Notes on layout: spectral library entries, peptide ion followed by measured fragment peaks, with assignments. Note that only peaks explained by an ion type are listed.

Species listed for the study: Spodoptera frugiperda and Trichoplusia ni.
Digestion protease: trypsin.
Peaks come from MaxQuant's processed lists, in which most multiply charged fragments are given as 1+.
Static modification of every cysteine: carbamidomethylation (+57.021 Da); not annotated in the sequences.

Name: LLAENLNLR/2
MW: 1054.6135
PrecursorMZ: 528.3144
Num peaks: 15
173.0916 1 AE-CO internal
175.1196 2 y1
185.1287 2 LA internal
199.1807 29 a2
201.0870 2 AE internal
227.1758 15 b2
298.2122 3 b3
402.2478 4 y3
515.3322 4 y4
629.3746 16 y5
758.4171 22 y6
811.4459 2 y7-H2O
812.4306 3 y7-NH3
829.4536 100 y7
942.5400 15 y8
Certainty: 99%